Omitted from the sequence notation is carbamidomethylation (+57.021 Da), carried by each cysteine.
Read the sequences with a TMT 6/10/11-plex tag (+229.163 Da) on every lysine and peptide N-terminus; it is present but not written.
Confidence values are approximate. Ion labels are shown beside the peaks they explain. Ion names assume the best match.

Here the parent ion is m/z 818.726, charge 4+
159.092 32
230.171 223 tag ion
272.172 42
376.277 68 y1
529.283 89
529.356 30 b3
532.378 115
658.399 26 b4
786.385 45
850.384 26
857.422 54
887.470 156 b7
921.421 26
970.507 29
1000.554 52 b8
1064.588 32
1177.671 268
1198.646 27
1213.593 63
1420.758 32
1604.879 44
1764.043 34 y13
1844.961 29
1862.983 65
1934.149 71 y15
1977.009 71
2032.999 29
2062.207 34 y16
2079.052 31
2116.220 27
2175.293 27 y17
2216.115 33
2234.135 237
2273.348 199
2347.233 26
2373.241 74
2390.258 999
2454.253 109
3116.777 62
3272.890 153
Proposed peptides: {"SVLEGGDIPLQGLSGLKRPSSSASTK": "90%"}
Modifications: only the fixed ones
Formula: C134[13C]12H250N35[15N]3O45
Theoretical neutral mass: 3270.8756 Da
Explained intensity: 19%
Backbone bonds with an ion: 9 of 25
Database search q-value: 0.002
Protein: Sorbin and SH3 domain-containing protein 1 (SORBS1, Q9BX66)
Residues: 684-709
Precursor neutral mass: 3270.875 Da

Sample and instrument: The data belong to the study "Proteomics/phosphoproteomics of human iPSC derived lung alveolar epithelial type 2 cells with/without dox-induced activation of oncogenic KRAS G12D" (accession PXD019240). Sampled organism(s): Homo sapiens. Sample details: strain: iPSC line with NKX2-1 GFP and SFTPC tdTomato reporters; material: iPSC-derived alveolar epithelial type 2 cells; genotype: doxycycline-inducible KRAS G12D in AAVS1; extract: whole proteome; tmt mix: doxycycline vs vehicle. The sample was digested using trypsin. Source instrument: Q Exactive HF-X. Multiply charged fragments may be listed at their singly charged m/z, since the data were charge-deconvoluted.